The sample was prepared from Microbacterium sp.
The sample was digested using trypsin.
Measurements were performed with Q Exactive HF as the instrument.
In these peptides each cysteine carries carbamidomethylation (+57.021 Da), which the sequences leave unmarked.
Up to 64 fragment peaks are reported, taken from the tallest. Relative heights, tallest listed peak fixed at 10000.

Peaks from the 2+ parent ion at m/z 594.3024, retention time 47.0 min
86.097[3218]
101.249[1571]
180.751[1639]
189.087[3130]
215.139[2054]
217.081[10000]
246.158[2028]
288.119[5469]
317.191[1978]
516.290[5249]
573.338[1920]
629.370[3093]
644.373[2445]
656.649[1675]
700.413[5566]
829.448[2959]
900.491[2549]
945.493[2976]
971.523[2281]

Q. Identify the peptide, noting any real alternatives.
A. SEAAEALAQAAR
How sure: secure
Competing matches: none

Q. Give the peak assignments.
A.
86.097 → imm. L/I
189.087 → a2
217.081 → b2
246.158 → y2
288.119 → b3
317.191 → y3
516.290 → y5
629.370 → y6
700.413 → y7
829.448 → y8
900.491 → y9
971.523 → y10

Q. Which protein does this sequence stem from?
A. AAA family ATPase (MLI01_05910, A0A4Y4B258, Microbacterium maritypicum), residues 451 to 462; number of other genes with the same peptide: 3.